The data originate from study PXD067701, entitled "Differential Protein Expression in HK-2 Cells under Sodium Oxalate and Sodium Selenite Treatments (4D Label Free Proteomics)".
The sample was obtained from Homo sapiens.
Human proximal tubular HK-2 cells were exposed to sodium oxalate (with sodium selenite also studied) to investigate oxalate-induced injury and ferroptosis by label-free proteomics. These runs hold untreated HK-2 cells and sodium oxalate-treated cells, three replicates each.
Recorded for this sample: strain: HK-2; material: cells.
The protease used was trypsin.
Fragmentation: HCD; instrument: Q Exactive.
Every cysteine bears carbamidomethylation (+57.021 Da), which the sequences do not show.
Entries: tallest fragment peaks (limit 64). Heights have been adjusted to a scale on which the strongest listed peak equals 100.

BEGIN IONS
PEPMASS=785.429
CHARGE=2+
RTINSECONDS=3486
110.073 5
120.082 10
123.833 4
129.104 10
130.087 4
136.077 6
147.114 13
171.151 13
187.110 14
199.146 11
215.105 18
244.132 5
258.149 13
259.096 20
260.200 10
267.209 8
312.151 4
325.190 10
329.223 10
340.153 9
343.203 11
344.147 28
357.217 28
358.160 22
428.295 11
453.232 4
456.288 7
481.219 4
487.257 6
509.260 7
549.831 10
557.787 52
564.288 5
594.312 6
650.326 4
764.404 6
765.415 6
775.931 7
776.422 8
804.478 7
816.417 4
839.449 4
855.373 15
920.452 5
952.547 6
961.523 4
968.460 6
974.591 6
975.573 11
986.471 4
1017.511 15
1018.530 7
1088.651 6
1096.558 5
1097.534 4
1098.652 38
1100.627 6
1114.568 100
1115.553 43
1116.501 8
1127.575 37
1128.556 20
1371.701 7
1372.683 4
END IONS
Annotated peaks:
mz,ion
147.114,y1+ +K
260.200,y2+ +L
920.452,y8+
1017.511,y9+ +P
509.260,y9++
1114.568,y10+ +P
557.787,y10++
1371.701,y13+ +SGL
199.146,b2+ +VV
343.203,b4+ +SG
456.288,b5+ +L
129.104,y1-H2O+
130.087,y1-NH3+
357.217,y3-H2O+
1096.558,y10-H2O+
1097.534,y10-NH3+
325.190,b4-H2O+
171.151,a2+
428.295,a5+
776.422,precursor-H2O++
244.132,VSG internal
258.149,SGL internal
Call: VVSGLPPSGSWQDLK [near certain]
Modified residues: none
Molecular formula: C71H112N18O22
Calculated mass: 1568.8199 Da
Explained intensity: 44%
Bonds covered: 7 of 14
Protein: Serine/arginine-rich splicing factor 1 (SRSF1, Q07955)
Residues: 124-138
Precursor neutral mass: 1568.843 Da
Residues the ladder does not order: S3-G4, S8-D13